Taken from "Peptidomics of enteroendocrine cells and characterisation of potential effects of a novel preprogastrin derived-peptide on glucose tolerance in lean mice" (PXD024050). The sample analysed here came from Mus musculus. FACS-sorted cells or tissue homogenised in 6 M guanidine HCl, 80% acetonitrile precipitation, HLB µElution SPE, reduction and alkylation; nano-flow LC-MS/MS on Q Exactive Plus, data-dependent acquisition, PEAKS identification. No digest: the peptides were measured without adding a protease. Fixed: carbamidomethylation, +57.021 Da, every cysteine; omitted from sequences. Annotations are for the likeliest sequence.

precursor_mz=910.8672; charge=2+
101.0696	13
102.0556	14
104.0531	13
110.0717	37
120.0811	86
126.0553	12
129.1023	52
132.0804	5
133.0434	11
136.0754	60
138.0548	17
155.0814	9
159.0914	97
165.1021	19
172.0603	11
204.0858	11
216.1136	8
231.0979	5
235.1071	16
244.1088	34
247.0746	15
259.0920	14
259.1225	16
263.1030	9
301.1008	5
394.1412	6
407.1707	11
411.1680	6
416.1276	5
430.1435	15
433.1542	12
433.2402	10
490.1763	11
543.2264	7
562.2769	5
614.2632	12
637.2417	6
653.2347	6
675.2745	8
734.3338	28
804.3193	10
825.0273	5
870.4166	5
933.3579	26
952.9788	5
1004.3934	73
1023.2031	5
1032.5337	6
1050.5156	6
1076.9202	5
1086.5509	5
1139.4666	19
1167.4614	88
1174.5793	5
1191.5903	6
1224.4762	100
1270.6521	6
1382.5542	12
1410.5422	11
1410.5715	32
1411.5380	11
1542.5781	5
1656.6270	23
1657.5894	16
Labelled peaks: 102.0556 -> E immonium | 104.0531 -> M immonium | 120.0811 -> F immonium | 136.0754 -> Y immonium | 159.0914 -> W immonium | 165.1021 -> y1 | 216.1136 -> internal-GW-CO | 231.0979 -> internal-EE-CO | 235.1071 -> internal-AY | 244.1088 -> internal-GW | 247.0746 -> internal-MD | 259.0920 -> internal-EE | 407.1707 -> internal-YGW | 411.1680 -> y3 | 433.1542 -> internal-WMD | 490.1763 -> internal-GWMD | 675.2745 -> b5 | 804.3193 -> b6 | 933.3579 -> b7 | 1004.3934 -> b8 | 1139.4666 -> a9 | 1167.4614 -> b9 | 1224.4762 -> b10 | 1410.5715 -> b11 | 1656.6270 -> b13
Possible identities:
#1 RMEEEEEAYGWMDF-[-0.9840] (very high)
Mods: amidation on the C-terminus; Theoretical neutral mass: 1819.7182 Da; Protein match: Gastrin (Gast, P48757); Residues: 79-92; Species: Mus musculus; Measured neutral mass: 1819.720 Da; Order taken from the database: R1-E5, M12-D13